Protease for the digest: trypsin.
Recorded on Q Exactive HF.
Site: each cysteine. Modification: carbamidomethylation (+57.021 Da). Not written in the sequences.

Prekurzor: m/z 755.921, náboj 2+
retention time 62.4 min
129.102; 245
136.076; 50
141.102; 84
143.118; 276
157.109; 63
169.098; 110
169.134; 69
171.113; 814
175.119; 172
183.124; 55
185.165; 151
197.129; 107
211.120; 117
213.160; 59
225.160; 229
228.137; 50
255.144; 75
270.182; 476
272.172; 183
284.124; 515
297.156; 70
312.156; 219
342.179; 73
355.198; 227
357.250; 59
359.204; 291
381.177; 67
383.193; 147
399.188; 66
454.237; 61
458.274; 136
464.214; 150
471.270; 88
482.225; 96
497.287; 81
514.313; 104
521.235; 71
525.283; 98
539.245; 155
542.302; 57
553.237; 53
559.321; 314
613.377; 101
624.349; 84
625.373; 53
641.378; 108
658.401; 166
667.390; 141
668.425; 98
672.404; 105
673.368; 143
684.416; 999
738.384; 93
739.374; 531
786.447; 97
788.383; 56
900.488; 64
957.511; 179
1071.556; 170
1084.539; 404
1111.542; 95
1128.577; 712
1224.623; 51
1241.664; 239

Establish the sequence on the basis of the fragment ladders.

A precursor at m/z 755.921 with charge 2+ means a neutral mass of 1509.827 Da.

y ions, from the C-terminus, starting at water plus a proton (19.018):
y1 175.119: +156.101 = R
y2 272.172: +97.053 = P
y3 359.204: +87.032 = S
y4 458.274: +99.070 = V
y5 559.321: +101.047 = T
y6 672.404: +113.083 = L/I
y7 786.447: +114.043 = N
y8 900.488: +114.041 = N
y9 957.511: +57.023 = G
y10 1071.556: +114.045 = N
y11 1128.577: +57.021 = G
y12 1241.664: +113.087 = L/I
Spacing between the final y ion and MH+: 269.17 = a mass that would fit L/I + R

Stepping through the b ions from the N-terminus, beginning from a proton (1.007):
b2 171.113: +170.106 = a mass that would fit A + V, or G + L/I
b3 270.182: +99.069 = V

The steps fix <170.106>VLGNGNNLTVSPR, where a mass stands for residues that they leave open. Each L may be isoleucine.

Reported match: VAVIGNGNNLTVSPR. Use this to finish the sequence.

VA accounts for the 170.106 gap (calc. 170.106).
Peptide mass: 1509.826 Da (calculated).

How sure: 0.99
Explained peaks:
* 143.118 = a2
* 157.109 = y1-H2O
* 171.113 = b2
* 175.119 = y1
* 185.165 = internal-VI-CO
* 213.160 = internal-VI
* 228.137 = internal-NL
* 255.144 = y2-NH3
* 270.182 = b3
* 272.172 = y2
* 342.179 = y3-NH3
* 359.204 = y3
* 458.274 = y4
* 559.321 = y5
* 672.404 = y6
* 786.447 = y7
* 900.488 = y8
* 957.511 = y9
* 1071.556 = y10
* 1111.542 = y11-NH3
* 1128.577 = y11
* 1241.664 = y12